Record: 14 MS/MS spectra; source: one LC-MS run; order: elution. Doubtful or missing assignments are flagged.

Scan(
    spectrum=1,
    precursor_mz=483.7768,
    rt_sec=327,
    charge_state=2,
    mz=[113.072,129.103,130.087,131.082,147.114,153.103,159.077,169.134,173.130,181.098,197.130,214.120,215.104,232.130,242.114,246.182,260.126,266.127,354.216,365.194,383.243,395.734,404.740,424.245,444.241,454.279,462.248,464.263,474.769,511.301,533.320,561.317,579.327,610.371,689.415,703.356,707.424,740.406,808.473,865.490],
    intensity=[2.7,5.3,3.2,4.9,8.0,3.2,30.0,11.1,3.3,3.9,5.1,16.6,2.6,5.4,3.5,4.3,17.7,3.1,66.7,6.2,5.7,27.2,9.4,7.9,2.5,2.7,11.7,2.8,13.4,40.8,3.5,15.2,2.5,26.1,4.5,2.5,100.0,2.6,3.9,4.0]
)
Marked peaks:
147.114	y1
246.182	y2
383.243	y3
454.279	y4
511.301	y5
610.371	y6
707.424	y7
354.216	y7++
808.473	y8
404.740	y8++
865.490	y9
159.077	b2
260.126	b3
129.103	y1-H2O
130.087	y1-NH3
395.734	y8-H2O++
424.245	y9-H2O++
242.114	b3-H2O
703.356	b8-H2O
131.082	a2
232.130	a3
474.769	parent-H2O++
169.134	internal PV-CO
197.130	internal PV
266.127	internal GAH
365.194	internal VGAH
462.248	internal PVGAH
561.317	internal PVGAHV
Plausible peptides:
- TGTPVGAHVK, 99%

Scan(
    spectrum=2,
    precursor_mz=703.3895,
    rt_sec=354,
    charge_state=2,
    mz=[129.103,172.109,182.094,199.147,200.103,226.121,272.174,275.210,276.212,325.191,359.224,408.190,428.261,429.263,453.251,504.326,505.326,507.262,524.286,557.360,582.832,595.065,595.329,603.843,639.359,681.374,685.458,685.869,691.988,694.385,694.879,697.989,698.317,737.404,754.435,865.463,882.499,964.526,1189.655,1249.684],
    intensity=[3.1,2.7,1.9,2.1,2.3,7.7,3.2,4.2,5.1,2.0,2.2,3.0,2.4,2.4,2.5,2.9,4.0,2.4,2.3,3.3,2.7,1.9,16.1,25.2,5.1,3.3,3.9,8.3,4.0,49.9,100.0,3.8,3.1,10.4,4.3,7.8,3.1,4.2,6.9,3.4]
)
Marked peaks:
272.174	y2
754.435	y6
882.499	y7
603.843	y10++
639.359	y11++
200.103	b2
524.286	b5
737.404	y6-NH3
865.463	y7-NH3
964.526	y8-NH3
1189.655	y10-NH3
595.329	y10-NH3++
182.094	b2-H2O
408.190	b4-NH3
507.262	b5-NH3
172.109	a2
694.385	parent-H2O++
694.879	parent-NH3++
226.121	internal PQ
325.191	internal PQV
453.251	internal PQVQ
Plausible peptides:
- QAPQVQPTRQPR, 90%

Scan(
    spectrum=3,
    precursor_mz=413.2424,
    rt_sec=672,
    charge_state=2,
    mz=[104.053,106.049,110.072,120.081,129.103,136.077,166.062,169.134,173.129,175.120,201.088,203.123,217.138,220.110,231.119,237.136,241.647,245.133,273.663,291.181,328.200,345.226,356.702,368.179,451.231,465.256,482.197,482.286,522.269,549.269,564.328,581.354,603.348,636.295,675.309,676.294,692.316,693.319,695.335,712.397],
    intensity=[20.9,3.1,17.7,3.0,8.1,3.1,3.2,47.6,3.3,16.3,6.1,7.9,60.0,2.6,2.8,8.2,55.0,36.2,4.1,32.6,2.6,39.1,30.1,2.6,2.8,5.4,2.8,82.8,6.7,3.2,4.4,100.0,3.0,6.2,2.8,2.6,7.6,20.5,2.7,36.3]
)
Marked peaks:
175.120	y1
345.226	y3
482.286	y4
241.647	y4++
581.354	y5
291.181	y5++
712.397	y6
356.702	y6++
245.133	b2
328.200	y3-NH3
465.256	y4-NH3
564.328	y5-NH3
217.138	a2
203.123	internal MV-CO
231.119	internal MV
237.136	internal VH
368.179	internal MVH
104.053	imm M
110.072	imm H
Plausible peptides:
- LMVHGLR, 99%

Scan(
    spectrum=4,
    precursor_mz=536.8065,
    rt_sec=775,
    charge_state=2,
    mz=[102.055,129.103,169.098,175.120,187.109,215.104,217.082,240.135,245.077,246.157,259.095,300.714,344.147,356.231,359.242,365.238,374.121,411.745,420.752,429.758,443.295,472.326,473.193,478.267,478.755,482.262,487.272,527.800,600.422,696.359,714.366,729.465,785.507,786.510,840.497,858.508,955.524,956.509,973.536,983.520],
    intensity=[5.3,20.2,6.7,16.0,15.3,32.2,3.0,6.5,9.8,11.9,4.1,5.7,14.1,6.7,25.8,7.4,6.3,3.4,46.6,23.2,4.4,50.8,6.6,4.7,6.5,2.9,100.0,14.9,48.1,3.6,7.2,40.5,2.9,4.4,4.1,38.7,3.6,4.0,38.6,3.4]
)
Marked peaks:
175.120	y1
246.157	y2
359.242	y3
472.326	y4
600.422	y5
300.714	y5++
729.465	y6
365.238	y6++
858.508	y7
429.758	y7++
973.536	y8
487.272	y8++
215.104	b2
344.147	b3
473.193	b4
714.366	b6
356.231	y6-H2O++
840.497	y7-H2O
420.752	y7-H2O++
955.524	y8-H2O
956.509	y8-NH3
478.267	y8-H2O++
478.755	y8-NH3++
696.359	b6-H2O
187.109	a2
527.800	parent-H2O++
217.082	internal DE-CO
245.077	internal DE
259.095	internal EE
374.121	internal DEE
102.055	imm E
Plausible peptides:
- VDEEKLLAR, 99%

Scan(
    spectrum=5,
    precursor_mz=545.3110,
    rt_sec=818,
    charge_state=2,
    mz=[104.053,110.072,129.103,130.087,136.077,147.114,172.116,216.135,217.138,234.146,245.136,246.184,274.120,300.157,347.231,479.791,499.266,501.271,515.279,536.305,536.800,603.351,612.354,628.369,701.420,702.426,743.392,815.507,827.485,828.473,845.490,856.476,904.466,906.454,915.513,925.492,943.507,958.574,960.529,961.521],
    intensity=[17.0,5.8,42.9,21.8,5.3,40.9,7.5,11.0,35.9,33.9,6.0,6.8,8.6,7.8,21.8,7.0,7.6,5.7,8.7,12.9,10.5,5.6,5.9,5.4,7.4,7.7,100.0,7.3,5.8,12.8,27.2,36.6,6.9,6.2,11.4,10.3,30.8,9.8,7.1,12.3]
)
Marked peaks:
147.114	y1
234.146	y2
347.231	y3
845.490	y7
958.574	y8
479.791	y8++
245.136	b2
515.279	b4
628.369	b5
743.392	b6
856.476	b7
943.507	b8
129.103	y1-H2O
130.087	y1-NH3
216.135	y2-H2O
827.485	y7-H2O
925.492	b8-H2O
217.138	a2
915.513	a8
536.305	parent-H2O++
536.800	parent-NH3++
499.266	internal NRID
104.053	imm M
Plausible peptides:
- MINRIDLSK, 99%

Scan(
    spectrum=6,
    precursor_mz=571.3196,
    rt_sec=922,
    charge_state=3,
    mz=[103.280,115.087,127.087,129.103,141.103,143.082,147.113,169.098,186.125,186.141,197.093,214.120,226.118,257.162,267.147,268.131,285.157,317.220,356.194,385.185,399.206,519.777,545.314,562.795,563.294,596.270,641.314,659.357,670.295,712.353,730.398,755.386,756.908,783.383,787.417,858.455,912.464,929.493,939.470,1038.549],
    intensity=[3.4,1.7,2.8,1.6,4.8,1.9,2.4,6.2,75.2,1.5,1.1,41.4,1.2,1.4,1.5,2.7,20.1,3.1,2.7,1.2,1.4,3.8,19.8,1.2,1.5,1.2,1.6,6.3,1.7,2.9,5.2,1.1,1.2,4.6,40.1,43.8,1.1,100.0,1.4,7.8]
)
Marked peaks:
147.113	y1
858.455	y7
257.162	b2
129.103	y1-H2O
Plausible peptides:
- KQEKKPDNEKKPDK, 60%

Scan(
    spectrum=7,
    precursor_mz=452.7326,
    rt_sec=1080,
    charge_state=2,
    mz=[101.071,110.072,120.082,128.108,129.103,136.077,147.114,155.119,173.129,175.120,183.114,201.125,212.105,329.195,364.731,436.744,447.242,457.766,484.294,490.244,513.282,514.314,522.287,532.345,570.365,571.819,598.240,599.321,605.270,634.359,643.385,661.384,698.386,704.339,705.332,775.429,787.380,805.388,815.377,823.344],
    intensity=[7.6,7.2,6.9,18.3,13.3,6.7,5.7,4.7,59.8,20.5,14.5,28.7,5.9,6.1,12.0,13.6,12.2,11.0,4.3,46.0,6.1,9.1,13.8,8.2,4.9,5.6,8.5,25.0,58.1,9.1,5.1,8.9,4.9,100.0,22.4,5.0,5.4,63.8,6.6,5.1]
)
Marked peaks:
175.120	y1
490.244	y3
605.270	y4
704.339	y5
805.388	y6
201.125	b2
787.380	y6-H2O
183.114	b2-H2O
173.129	a2
Plausible peptides:
- VTVDWER, 99%
Probably mixed in: AMHEEPQIPNFGKPGR (4+, m/z 452.73): y3 329.195, y5 514.314, y6 661.384, y7 775.429, b7 823.344

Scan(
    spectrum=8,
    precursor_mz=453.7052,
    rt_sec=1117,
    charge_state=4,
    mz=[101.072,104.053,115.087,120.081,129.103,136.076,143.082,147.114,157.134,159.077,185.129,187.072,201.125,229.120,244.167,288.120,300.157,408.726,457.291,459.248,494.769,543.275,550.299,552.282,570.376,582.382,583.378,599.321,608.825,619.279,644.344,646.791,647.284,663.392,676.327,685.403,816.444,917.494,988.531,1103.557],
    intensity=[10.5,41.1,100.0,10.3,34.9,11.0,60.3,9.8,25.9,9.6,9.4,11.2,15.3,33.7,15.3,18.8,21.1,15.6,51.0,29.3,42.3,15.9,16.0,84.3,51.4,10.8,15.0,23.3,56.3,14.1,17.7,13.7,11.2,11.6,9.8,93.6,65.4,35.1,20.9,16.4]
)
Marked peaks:
147.114	y1
619.279	y5
646.791	y11++
129.103	y1-H2O
104.053	imm M
Plausible peptides:
- MEKMPGMEKMPDMEK, 60%
Probably mixed in: AALDATMDLGRPK (3+, m/z 453.58): b2 143.082, y2 244.167, y4 457.291, b6 543.275, y5 570.376, y6 685.403, y7 816.444, y10 1103.557

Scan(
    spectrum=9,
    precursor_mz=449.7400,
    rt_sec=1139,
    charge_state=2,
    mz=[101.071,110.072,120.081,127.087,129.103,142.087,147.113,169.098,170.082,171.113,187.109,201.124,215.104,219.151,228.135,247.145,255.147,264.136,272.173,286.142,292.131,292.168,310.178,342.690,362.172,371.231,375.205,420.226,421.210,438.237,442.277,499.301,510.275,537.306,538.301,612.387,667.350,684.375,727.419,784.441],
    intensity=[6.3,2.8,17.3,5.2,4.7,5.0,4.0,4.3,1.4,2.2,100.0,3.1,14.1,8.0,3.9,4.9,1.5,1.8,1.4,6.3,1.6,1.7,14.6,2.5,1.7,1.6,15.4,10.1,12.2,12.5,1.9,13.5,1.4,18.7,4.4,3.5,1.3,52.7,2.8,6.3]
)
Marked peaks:
147.113	y1
310.178	y2
438.237	y3
537.306	y4
684.375	y5
342.690	y5++
215.104	b2
362.172	b3
129.103	y1-H2O
292.168	y2-H2O
420.226	y3-H2O
421.210	y3-NH3
667.350	y5-NH3
187.109	a2
219.151	internal VF-CO
228.135	internal VQ
247.145	internal VF
264.136	internal QY-CO
292.131	internal QY
375.205	internal FVQ
101.071	imm Q
120.081	imm F
Plausible peptides:
- DVFVQYK, 99%

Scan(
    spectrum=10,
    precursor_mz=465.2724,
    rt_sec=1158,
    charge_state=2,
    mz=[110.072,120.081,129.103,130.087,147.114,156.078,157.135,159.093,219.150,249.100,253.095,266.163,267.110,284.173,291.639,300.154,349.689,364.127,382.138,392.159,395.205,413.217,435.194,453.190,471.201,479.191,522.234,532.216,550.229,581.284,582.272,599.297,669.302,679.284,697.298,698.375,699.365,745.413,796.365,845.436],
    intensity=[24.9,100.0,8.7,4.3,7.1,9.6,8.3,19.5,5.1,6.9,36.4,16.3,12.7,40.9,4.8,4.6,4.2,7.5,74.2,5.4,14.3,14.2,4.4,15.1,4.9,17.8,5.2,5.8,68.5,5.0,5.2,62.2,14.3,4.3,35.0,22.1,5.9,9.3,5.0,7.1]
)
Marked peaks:
147.114	y1
745.413	y7
129.103	y1-H2O
130.087	y1-NH3
157.135	a2
Plausible peptides:
- AIEILGGEK, 90%
Probably mixed in: DHEPAFVWEHK (3+, m/z 465.56): b2 253.095, y2 284.173, b3 382.138, y3 413.217, b4 479.191, b5 550.229, y4 599.297, b6 697.298, b7 796.365, y6 845.436

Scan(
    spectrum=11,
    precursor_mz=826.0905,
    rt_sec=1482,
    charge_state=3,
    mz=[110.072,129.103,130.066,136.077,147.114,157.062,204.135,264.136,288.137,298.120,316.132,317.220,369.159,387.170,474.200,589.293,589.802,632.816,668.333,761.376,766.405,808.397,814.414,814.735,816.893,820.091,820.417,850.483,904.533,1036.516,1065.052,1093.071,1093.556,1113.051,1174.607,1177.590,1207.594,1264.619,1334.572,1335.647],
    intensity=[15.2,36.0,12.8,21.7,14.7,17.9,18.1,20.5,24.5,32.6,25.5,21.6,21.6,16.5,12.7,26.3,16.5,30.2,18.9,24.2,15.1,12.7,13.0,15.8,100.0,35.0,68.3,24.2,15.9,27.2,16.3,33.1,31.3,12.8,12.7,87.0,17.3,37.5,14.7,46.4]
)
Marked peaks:
147.114	y1
904.533	y8
1036.516	y17++
1093.071	y18++
1174.607	y19++
129.103	y1-H2O
264.136	a2
820.091	parent-H2O+++
820.417	parent-NH3+++
110.072	imm H
136.077	imm Y
Plausible peptides:
- QYLSFTRDPDYWGPKPHIQK, 90%
Probably mixed in: EWASPDDYRVDLGK (2+, m/z 825.89): y2 204.135, b2 316.132, y3 317.220, b3 387.170, b4 474.200, y7 850.483, y10 1177.590, y11 1264.619, b11 1334.572

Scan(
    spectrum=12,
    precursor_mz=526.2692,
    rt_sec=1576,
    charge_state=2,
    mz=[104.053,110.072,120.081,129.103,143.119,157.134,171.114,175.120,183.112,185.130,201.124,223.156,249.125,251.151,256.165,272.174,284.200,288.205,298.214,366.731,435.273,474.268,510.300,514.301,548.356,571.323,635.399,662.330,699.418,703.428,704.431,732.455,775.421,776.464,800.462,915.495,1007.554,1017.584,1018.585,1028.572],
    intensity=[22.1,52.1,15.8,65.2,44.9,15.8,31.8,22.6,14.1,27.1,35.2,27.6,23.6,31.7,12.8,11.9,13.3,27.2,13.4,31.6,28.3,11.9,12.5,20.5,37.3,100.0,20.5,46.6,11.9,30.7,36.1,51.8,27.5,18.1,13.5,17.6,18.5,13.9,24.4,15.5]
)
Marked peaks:
175.120	y1
474.268	y4
662.330	y6
775.421	y7
249.125	a2
104.053	imm M
120.081	imm F
Plausible peptides:
- EFLGMVEAR, 99%
Probably mixed in: HLALILDTKGPEIR (3+, m/z 525.98): b2 251.151, y2 288.205, b4 435.273, y4 514.301, b5 548.356, y5 571.323, y6 699.418, b7 776.464, y7 800.462, y8 915.495, y9 1028.572

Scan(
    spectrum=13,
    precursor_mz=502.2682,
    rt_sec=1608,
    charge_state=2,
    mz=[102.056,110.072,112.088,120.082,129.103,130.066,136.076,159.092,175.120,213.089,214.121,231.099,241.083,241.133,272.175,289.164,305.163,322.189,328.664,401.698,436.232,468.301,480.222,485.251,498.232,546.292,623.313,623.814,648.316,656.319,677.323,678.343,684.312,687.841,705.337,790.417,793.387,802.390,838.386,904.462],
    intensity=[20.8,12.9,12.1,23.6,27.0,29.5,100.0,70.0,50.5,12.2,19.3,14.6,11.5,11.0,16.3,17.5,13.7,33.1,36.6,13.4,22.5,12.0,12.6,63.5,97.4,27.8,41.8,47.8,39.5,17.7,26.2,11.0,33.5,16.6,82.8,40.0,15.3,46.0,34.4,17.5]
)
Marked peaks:
175.120	y1
546.292	y4
790.417	y6
904.462	y7
214.121	b2
102.056	imm E
112.088	imm R-NH3
Plausible peptides:
- VNLMEELR, 90%
Probably mixed in: EETRWPGYYFR (3+, m/z 501.91): y2 322.189, y3 485.251, y4 648.316, y5 705.337, y6 802.390

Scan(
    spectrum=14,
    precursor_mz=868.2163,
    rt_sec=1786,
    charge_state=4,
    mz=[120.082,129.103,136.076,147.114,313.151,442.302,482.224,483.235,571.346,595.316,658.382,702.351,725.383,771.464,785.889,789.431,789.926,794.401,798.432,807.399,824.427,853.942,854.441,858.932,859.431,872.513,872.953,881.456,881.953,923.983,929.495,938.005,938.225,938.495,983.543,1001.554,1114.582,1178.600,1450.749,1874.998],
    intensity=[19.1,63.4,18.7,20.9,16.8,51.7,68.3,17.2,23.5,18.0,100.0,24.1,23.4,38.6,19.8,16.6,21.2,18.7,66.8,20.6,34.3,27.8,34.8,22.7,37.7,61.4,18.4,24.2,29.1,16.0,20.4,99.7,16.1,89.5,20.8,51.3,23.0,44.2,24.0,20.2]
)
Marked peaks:
147.114	y1
442.302	y4
571.346	y5
658.382	y6
771.464	y7
872.513	y8
1001.554	y9
798.432	y15++
725.383	b13++
824.427	b15++
881.456	b16++
1874.998	b17
938.005	b17++
1178.600	b22++
129.103	y1-H2O
983.543	y9-H2O
789.431	y15-H2O++
789.926	y15-NH3++
872.953	b16-NH3++
929.495	b17-NH3++
313.151	internal NPT
482.224	internal PPSAE
120.082	imm F
881.953	b16++ isotope
Plausible peptides:
- VKPLHGQVFDVDNPTNLPPSAEIETISEPVVK, 90%

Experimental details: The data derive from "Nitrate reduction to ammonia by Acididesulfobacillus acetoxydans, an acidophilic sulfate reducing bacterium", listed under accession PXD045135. Sample source (organism): Acididesulfobacillus acetoxydans. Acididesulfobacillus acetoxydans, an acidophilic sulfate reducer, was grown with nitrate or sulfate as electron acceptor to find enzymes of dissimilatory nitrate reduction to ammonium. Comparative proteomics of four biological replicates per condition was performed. Recorded for this sample: strain: DSM 29876; material: cells; medium: anoxic basal medium with glycerol and yeast extract; time: mid-exponential phase; treatment: nitrate as electron acceptor (20 mM nitrate). Proteolysis: trypsin. The spectra come from Orbitrap Exploris 480, and fragmentation was by HCD.